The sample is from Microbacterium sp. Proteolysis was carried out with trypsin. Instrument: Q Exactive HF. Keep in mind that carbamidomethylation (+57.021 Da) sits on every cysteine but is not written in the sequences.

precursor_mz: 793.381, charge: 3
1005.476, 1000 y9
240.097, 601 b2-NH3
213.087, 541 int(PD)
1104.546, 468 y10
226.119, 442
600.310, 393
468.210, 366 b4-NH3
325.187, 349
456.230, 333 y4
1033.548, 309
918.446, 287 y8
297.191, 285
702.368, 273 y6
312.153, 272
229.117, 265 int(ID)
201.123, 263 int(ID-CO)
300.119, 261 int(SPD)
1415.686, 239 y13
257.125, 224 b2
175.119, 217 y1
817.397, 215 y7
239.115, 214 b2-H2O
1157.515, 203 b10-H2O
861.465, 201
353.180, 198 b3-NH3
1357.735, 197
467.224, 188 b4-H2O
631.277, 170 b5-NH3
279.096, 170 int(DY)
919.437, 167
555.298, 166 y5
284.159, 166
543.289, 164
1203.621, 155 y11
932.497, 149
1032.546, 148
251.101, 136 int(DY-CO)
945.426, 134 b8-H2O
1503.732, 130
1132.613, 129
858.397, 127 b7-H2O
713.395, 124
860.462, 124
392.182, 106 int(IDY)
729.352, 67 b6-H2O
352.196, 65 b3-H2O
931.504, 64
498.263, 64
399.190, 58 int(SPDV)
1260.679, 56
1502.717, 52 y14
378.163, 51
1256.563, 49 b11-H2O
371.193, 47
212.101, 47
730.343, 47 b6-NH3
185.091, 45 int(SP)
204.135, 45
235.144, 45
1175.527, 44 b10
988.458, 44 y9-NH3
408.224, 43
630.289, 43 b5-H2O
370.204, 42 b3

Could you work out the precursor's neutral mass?
Subtract 1.00728 from the m/z and multiply the result by 3: 2377.121 Da.

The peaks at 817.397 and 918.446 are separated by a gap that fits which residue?
The observed gap, 101.049, agrees with the residue mass of threonine (T), 101.048.

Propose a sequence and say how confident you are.
* QQIDYVESPDVVSTDFVGSHR - 0.99

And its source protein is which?
Glyceraldehyde-3-phosphate dehydrogenase (NMQ05_12475, A0ACD4B3L6, Microbacterium maritypicum), residues 405 to 425 (shared; other genes: 2).

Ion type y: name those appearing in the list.
y1, y4, y5, y6, y7, y8, y9, y10, y11, y13 and y14.

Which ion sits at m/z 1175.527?
m/z 1175.527 represents b10, namely the first 10 residues (QQIDYVESPD), charge 1+.

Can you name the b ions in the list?
b2, b3 and b10.